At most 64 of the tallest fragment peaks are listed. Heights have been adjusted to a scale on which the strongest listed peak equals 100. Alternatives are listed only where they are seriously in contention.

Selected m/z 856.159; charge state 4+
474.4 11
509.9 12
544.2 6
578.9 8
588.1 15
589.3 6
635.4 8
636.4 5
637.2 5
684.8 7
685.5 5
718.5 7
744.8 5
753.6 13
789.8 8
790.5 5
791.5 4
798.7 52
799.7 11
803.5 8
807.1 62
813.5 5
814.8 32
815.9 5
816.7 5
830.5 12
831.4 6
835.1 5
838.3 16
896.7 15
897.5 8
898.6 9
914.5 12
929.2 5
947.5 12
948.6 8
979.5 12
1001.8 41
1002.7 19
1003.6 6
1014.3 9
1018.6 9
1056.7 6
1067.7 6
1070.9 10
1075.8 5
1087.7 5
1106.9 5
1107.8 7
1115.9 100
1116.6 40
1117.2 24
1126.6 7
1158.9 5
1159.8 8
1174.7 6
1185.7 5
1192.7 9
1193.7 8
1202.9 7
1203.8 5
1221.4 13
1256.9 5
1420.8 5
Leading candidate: AGPPPGSAAAAVASSPMPLPVPNEEFNFEEQNAK
Confidence: 90%
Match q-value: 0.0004 | Measured neutral mass: 3420.607 Da
Assigned peaks:
m/z 718.5: y6
m/z 979.5: y8 +NF
m/z 1126.6: y9 +F
m/z 798.7: y13^2+
m/z 896.7: y15^2+ +PV
m/z 1001.8: y17^2+ +PL
m/z 1115.9: y19^2+ +PM
m/z 1202.9: y21^2+ +SS
m/z 635.4: b8
m/z 947.5: b12
m/z 474.4: b12^2+
m/z 1018.6: b13 +A
m/z 509.9: b13^2+
m/z 1192.7: b15 +SS
m/z 1420.8: b17 +PM
m/z 830.5: b11-H2O
m/z 1087.7: b14-H2O
m/z 1174.7: b15-H2O
m/z 807.1: b19-H2O^2+
m/z 831.4: b11-H2O M+1
m/z 948.6: b12 M+1
m/z 1193.7: b15 M+1

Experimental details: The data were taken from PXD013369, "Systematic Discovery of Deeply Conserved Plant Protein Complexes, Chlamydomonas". The material is from Chlamydomonas reinhardtii. Experimental condition: run type: fraction series; strain: UTEX 2337 (cell wall-less); material: whole cells; extract: nuclear extract (CelLytic PN kit); method: size exclusion fractionation (BioSep-SEC-s4000), Orbitrap Fusion; fraction: 34. Enzymatic digestion was performed using trypsin. Fragments were measured at unit resolution, so match them within 0.5 m/z.